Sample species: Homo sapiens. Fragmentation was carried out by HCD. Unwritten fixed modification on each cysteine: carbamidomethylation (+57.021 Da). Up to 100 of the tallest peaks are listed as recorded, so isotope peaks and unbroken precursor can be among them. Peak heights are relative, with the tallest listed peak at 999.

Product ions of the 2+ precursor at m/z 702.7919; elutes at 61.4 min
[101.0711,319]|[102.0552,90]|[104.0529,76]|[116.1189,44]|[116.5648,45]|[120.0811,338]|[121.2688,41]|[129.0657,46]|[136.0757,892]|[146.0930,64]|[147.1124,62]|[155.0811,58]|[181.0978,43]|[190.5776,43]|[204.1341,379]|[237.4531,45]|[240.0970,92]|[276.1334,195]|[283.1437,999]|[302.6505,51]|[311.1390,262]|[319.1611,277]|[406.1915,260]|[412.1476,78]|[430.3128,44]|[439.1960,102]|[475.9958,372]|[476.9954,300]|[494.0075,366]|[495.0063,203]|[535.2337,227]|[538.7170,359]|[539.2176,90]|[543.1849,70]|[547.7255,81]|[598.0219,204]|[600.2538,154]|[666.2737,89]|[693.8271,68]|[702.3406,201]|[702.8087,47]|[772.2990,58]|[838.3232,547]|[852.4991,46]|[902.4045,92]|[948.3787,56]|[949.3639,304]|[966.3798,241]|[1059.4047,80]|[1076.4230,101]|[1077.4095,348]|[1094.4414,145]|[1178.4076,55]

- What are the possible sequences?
  YFQQGDMESN[Deamidated]GK
Estimated confidence: 0.99

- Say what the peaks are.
  101.0711 = immonium Q, 102.0552 = immonium E, 104.0529 = immonium M, 120.0811 = immonium F, 136.0757 = immonium Y, 147.1124 = y1, 204.1341 = y2, 276.1334 = FQ internal, 283.1437 = a2, 311.1390 = b2, 319.1611 = y3, 406.1915 = y4, 439.1960 = b3, 535.2337 = y5, 538.7170 = y10-H2O++, 539.2176 = y10-H2O++ isotope, 547.7255 = y10++, 666.2737 = y6, 838.3232 = y8, 948.3787 = y9-H2O, 949.3639 = y9-NH3, 966.3798 = y9, 1076.4230 = y10-H2O, 1077.4095 = y10-NH3, 1094.4414 = y10